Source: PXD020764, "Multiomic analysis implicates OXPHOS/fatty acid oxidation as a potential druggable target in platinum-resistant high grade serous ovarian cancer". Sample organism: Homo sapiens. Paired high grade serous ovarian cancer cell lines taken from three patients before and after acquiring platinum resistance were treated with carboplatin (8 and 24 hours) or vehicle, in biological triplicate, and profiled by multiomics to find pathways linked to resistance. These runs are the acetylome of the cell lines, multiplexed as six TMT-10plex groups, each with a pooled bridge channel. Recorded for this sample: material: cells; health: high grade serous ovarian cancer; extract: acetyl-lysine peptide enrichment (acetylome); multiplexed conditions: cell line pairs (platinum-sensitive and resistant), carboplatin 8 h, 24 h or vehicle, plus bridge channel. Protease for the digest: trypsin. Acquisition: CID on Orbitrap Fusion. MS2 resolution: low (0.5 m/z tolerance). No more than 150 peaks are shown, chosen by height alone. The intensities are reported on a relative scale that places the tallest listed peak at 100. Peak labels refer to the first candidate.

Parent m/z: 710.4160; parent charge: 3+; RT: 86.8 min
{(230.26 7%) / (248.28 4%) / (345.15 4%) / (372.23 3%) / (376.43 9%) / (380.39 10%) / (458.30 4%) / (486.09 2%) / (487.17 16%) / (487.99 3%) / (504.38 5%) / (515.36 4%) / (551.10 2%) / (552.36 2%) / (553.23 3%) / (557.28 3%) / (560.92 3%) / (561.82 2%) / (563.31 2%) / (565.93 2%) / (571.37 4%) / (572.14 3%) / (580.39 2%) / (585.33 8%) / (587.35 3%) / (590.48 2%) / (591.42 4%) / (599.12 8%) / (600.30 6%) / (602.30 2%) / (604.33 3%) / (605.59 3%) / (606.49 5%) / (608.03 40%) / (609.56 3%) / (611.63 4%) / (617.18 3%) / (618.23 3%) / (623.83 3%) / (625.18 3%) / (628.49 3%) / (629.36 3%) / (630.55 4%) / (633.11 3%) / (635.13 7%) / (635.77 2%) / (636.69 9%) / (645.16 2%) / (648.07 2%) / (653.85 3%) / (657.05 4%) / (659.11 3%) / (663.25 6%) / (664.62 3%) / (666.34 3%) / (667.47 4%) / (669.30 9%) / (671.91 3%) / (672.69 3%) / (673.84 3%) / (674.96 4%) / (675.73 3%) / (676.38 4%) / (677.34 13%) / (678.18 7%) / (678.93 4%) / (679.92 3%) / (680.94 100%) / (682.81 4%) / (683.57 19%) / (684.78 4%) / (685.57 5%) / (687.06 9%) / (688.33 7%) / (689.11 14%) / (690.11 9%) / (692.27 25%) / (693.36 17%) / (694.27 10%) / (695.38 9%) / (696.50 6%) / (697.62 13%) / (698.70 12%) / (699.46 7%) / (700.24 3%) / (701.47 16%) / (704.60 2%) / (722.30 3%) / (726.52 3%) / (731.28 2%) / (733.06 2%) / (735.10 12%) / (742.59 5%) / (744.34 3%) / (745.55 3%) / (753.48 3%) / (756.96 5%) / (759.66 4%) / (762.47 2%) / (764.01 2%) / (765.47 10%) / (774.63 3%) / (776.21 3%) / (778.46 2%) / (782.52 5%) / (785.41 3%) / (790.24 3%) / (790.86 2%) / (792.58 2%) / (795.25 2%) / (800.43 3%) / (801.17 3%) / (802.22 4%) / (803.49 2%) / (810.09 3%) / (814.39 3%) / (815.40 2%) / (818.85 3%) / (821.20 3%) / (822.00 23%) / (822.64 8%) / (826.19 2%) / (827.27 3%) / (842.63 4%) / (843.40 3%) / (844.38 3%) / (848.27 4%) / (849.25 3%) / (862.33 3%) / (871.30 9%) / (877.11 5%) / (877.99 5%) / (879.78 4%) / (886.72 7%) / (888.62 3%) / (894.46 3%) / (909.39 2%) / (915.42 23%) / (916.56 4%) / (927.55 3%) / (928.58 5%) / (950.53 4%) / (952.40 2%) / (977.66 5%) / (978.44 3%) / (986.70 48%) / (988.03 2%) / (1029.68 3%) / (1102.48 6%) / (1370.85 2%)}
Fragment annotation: y1 at 376.43, y4++ at 380.39, y8++ at 608.03, y11++ at 765.47, y12++ at 822.00, b2 at 372.23, b3 at 487.17, b6 at 800.43, b7 at 915.42, b5-H2O at 669.30, y5-NH3 or y13-NH3++ at 871.30, b3 isotope at 487.99, b7 isotope at 916.56
Leading candidate: (+229.16)-AADISLDNLVEGK(+42.01)RK(+229.16), secure, 99%
Mods: a TMT 6/10/11-plex tag on the N-terminus, acetylation on K13 and a TMT 6/10/11-plex tag on K15; Precursor mass error: +0.2 ppm; Intensity explained: 17%; Source protein: TP53-binding protein 1 (TP53BP1, Q12888); Neutral mass: 2128.226 Da